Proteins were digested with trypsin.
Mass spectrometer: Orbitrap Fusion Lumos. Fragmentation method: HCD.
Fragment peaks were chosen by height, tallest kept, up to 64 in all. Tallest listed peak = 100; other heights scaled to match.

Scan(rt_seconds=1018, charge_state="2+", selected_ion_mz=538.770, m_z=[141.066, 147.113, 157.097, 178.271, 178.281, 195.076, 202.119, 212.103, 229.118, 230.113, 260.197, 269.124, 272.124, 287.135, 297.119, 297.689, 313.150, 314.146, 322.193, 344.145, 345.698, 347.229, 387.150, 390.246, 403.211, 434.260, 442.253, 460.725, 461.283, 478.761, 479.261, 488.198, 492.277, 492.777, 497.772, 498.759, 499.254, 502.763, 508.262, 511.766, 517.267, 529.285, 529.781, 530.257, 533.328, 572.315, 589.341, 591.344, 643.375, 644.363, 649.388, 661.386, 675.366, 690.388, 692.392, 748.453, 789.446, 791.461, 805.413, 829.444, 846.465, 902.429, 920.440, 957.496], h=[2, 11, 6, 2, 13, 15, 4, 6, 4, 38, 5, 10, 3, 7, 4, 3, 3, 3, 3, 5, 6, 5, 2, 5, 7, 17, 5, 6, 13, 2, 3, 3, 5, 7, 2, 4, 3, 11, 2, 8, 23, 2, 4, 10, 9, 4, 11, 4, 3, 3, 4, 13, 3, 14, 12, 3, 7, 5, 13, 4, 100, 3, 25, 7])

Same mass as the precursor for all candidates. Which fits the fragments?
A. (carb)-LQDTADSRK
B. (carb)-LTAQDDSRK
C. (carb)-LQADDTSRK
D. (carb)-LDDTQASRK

Pick D, (carb)-LDDTQASRK. Matched b and y ions stand at 5 for A, 5 for B, 5 for C and 14 for D.

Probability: 85%
Labelled peaks: y1 147.113; b1 157.097; int QAS-H2O 269.124; b2 272.124; int QAS 287.135; y6(2+) 345.698; b3 387.150; y3 390.246; y7(2+) 403.211; y8(2+) 460.725; y4 461.283; b4 488.198; p-NH3(2+) 530.257; y5-NH3 572.315; y5 589.341; y6 690.388; y7 805.413; y8-H2O 902.429; y8 920.440